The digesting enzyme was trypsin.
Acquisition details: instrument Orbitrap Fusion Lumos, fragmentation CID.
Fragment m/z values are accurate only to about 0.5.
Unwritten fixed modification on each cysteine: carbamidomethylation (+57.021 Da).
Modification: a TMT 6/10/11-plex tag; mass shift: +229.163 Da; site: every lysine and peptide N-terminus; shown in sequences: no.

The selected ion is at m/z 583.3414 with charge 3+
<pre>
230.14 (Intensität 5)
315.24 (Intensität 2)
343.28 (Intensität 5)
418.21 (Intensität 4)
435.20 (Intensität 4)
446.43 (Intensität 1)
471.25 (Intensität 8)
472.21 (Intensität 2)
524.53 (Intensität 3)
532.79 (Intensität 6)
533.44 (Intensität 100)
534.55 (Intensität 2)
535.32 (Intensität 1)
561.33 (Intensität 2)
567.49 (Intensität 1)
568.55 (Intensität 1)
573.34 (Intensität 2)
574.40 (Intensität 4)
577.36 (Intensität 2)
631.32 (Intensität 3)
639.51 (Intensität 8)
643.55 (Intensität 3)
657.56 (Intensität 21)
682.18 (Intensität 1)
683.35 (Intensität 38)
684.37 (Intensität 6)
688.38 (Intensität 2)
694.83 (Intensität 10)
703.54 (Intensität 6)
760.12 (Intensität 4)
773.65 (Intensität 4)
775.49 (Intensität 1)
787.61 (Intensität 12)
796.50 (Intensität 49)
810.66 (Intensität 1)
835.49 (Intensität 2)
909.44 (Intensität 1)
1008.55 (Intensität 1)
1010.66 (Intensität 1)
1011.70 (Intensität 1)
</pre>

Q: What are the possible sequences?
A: IQPDSSVKPYR (confidence 0.99)

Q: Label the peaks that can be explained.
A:
343.28 → b1
418.21 → y3-NH3
435.20 → y3
471.25 → b2
472.21 → b2 iso1
533.44 → y7²⁺
577.36 → parent-H2O³⁺
639.51 → y9²⁺
657.56 → b8²⁺
683.35 → b4
684.37 → b4 iso1
694.83 → y10-NH3²⁺ or y10-H2O²⁺
703.54 → y10²⁺
787.61 → b10²⁺

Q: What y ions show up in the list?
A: y3, y7, y9 and y10.

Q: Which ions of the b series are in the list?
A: b1, b2, b4, b8 and b10.